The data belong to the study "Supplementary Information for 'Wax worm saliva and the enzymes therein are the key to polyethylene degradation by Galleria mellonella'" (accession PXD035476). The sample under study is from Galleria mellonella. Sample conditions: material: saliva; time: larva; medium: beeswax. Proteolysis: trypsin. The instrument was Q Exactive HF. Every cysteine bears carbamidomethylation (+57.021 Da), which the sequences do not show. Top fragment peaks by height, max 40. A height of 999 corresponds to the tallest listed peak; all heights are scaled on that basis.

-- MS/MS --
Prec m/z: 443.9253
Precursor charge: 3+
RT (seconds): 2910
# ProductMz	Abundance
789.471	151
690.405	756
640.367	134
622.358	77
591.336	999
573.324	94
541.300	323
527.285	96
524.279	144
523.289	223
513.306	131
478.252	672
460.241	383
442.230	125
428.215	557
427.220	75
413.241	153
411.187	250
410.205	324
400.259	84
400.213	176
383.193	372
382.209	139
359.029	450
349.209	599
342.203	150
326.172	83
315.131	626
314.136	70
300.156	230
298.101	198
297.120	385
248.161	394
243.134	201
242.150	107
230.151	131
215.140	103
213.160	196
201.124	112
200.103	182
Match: QADILVVIETTK
Confidence: near certain
Molecular formula: C59H104N14O20
Intensity explained: 81%
Bond coverage: 9 of 11
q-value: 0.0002
Observed mass: 1328.754 Da
Residues whose order the peaks leave open: Q1-A2, T11-K12
Labelled peaks:
200.103,b2
213.160,int(LV)
215.140,int(IE-28)
230.151,y2-18
243.134,int(IE)
248.161,y2
297.120,b3-18
298.101,b3-17
300.156,int(ADI)
315.131,b3
342.203,int(DIL)
349.209,y3
410.205,b4-18
411.187,b4-17
413.241,int(ADIL)
428.215,b4
460.241,y4-18
478.252,y4
513.306,a5
523.289,b5-18
541.300,b5
573.324,y5-18
591.336,y5
622.358,b6-18
640.367,b6
690.405,y6
789.471,y7